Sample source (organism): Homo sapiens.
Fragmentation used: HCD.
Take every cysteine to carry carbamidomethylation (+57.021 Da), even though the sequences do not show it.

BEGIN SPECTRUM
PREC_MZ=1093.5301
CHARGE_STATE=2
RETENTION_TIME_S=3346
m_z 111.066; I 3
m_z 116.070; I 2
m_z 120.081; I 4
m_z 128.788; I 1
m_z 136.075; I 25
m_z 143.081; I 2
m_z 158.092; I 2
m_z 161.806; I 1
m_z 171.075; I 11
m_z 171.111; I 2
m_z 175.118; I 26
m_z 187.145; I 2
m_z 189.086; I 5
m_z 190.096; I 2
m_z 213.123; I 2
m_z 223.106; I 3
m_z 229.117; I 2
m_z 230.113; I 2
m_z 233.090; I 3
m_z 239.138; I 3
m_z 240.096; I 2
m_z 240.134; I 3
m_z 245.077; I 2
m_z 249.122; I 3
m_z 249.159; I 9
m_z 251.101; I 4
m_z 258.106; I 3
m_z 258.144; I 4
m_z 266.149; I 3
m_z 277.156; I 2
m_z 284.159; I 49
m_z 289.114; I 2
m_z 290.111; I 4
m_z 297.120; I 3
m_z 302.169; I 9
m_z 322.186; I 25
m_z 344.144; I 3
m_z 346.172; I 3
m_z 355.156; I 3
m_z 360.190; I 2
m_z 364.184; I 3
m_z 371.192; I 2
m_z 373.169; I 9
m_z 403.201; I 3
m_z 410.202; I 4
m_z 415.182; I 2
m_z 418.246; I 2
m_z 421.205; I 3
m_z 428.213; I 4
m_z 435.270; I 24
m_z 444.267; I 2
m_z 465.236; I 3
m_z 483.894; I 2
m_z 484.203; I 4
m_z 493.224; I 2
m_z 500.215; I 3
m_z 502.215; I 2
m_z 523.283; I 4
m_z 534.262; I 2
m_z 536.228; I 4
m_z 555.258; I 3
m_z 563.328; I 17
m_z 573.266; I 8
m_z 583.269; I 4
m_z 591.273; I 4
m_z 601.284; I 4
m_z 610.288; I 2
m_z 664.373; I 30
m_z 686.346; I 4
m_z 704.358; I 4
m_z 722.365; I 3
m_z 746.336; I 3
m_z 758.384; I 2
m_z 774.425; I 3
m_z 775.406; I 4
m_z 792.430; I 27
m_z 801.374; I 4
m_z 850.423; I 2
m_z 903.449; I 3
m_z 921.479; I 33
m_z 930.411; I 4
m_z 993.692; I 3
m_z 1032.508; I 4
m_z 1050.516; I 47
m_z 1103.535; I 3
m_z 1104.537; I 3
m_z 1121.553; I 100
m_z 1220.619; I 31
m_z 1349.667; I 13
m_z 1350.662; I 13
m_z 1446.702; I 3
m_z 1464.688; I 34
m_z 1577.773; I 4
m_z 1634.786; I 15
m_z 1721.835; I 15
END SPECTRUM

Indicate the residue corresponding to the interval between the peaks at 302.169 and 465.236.
Gap: 163.067 | Match: tyrosine (Y) | Residue mass: 163.063

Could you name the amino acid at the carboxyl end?
Arginine [R].

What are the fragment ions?
175.118: y1, 322.186: y2, 435.270: y3, 563.328: y4, 664.373: y5, 792.430: y6, 921.479: y7, 1050.516: y8, 1121.553: y9, 1220.619: y10, 1349.667: y11, 1464.688: y12, 1577.773: y13, 1634.786: y14, 1721.835: y15, 189.086: b2, 302.169: b3, 465.236: b4, 722.365: b7, 158.092: y1-NH3, 418.246: y3-NH3, 774.425: y6-H2O, 775.406: y6-NH3, 1032.508: y8-H2O, 1103.535: y9-H2O, 1104.537: y9-NH3, 171.075: b2-H2O, 284.159: b3-H2O, 591.273: b6-H2O, 704.358: b7-H2O, 171.111: int(GL), 223.106: int(YS-CO), 229.117: int(LD), 230.113: int(QT), 233.090: int(YS-H2O), 240.096: int(EQ-H2O), 240.134: int(SGL-H2O), 245.077: int(DE), 249.159: int(LY-CO), 251.101: int(YS), 258.106: int(EQ), 258.144: int(SGL), 277.156: int(LY), 344.144: int(DEV), 346.172: int(LYS-H2O), 364.184: int(LYS), 373.169: int(SGLD), 415.182: int(GLDE), 421.205: int(LYSG), 120.081: immonium F, 136.075: immonium Y, 1350.662: y11 isotope

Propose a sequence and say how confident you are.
{"STLYSGLDEVAEEQTQLFR": "firm, 99%"}

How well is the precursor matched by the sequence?
m/z (calc) = 1093.5342; error = -3.8 ppm.